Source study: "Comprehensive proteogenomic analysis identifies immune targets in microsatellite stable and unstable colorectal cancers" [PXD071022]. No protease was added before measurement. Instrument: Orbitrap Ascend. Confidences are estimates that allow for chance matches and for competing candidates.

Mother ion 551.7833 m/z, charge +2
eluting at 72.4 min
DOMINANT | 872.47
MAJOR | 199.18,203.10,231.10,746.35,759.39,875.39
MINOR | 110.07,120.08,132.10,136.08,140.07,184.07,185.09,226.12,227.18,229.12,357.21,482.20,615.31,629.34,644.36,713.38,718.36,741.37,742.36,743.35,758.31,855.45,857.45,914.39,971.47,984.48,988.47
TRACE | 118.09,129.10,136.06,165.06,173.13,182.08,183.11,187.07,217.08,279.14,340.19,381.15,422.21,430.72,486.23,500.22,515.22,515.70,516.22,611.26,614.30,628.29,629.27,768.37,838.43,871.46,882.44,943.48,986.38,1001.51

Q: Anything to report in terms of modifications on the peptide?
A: No.

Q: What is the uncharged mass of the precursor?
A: 1101.552 Da, which is the difference m/z − 1.00728 multiplied by 2.

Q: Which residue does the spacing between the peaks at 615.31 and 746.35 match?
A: Observed 131.04, residue mass 131.04, matched to methionine (M).

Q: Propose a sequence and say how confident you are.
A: TEIDRMPQL, confident, 99%

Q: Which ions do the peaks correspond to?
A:
  132.10 y1 +L
  357.21 y3 +PQ
  644.36 y5 +RM
  759.39 y6 +D
  872.47 y7 +I
  1001.51 y8 +E
  231.10 b2 +TE
  615.31 b5 +IDR
  746.35 b6 +M
  422.21 b7^2+ +P
  971.47 b8 +Q
  486.23 b8^2+
  340.19 y3-NH3
  741.37 y6-H2O
  742.36 y6-NH3
  855.45 y7-NH3
  984.48 y8-NH3
  203.10 a2
  718.36 a6
  226.12 int PQ
  229.12 int ID

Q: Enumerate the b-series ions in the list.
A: b2, b5, b6, b7 and b8.

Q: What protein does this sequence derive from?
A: Conserved oligomeric Golgi complex subunit 7 (COG7, P83436), residues 212 to 220.

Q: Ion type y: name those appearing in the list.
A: y1, y3, y5, y6, y7 and y8.